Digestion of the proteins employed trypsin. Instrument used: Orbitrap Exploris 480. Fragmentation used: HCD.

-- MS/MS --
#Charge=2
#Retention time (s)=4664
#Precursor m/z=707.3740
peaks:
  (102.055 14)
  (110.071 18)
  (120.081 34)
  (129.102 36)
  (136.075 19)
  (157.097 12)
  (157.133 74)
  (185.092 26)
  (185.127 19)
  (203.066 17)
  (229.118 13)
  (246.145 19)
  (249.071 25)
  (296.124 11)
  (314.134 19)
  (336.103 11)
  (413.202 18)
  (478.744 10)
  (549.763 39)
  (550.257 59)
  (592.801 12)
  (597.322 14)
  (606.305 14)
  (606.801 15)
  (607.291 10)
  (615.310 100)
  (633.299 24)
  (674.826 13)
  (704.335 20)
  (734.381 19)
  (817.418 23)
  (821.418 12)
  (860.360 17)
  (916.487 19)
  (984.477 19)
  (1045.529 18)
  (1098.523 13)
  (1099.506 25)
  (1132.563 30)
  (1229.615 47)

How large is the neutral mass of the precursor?
Taking the proton mass 1.00728 off the m/z and then multiplying by 2 gives 1412.733 Da.

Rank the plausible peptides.
AIPSEVLAHSYNL
How sure: 99%

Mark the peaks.
246.145 is y2, 633.299 is y5, 704.335 is y6, 817.418 is y7, 916.487 is y8, 1045.529 is y9, 1132.563 is y10, 1229.615 is y11, 615.310 is y11²⁺, 185.127 is b2, 597.322 is b6, 229.118 is y2-NH3, 606.305 is y11-H2O²⁺, 606.801 is y11-NH3²⁺, 157.133 is a2, 157.097 is internal PS-CO, 185.092 is internal PS, 296.124 is internal PSE-H2O, 314.134 is internal PSE, 413.202 is internal PSEV, 102.055 is imm. E, 110.071 is imm. H, 136.075 is imm. Y

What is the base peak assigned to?
The peak at m/z 615.310 is the ion y11²⁺, which here means the last 11 residues (PSEVLAHSYNL), charge 2+.

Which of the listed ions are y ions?
y2, y5, y6, y7, y8, y9, y10 and y11.

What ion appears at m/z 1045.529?
m/z 1045.529 is due to y9, that is, the last 9 residues (EVLAHSYNL), charge 1+.

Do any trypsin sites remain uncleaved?
No site was missed.